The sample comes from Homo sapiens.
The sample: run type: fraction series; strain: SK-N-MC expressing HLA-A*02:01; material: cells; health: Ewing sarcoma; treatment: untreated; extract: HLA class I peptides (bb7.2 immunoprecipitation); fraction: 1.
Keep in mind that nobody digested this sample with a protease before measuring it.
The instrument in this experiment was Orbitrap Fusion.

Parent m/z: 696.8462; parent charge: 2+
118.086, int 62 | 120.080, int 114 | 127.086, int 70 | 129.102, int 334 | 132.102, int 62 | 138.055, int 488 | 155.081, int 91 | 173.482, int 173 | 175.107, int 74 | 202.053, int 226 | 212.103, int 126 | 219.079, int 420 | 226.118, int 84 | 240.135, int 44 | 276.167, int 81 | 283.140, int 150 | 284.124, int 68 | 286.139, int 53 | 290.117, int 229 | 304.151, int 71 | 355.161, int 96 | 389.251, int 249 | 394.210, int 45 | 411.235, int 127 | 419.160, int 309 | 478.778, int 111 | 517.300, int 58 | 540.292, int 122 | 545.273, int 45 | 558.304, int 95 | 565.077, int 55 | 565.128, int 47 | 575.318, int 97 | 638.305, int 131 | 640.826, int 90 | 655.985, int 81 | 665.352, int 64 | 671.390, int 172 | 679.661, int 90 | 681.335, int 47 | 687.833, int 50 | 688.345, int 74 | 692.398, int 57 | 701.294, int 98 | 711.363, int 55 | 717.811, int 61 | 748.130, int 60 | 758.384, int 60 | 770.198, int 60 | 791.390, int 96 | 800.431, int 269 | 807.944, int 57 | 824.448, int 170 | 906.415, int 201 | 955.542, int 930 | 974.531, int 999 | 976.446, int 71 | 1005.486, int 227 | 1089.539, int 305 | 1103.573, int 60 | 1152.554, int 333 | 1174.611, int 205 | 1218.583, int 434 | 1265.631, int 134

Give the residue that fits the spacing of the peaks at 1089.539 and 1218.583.
It works out to 129.044, which fits glutamate (E) (residue mass 129.043).

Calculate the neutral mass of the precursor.
1391.678 Da, i.e. (m/z − 1.00728) × 2.

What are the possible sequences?
* AM[+15.9949]AEPNAKFIEGV (prob. 99%)

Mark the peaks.
mz,ion
118.086,y1
120.080,immonium F
155.081,b2-CH4SO
175.107,y2
219.079,b2
226.118,b3-CH4SO
283.140,int. PNA
286.139,y3-H2O
290.117,b3
304.151,y3
355.161,b4-CH4SO
411.235,int. PNAK
419.160,b4
545.273,b10²⁺
558.304,int. PNAKF
638.305,b12²⁺
671.390,int. PNAKFI
687.833,prec-H2O²⁺
692.398,y6
701.294,b7
974.531,y9
1089.539,b10
1103.573,y10
1174.611,y11
1218.583,b11
Probably mixed in: KLFVDTDADTRL, 2+, precursor 697.37. Ions: y1 132.102, y3 389.251, y5 575.318, y7 791.390, y8 906.415, b9 1005.486, y10 1152.554, y11 1265.631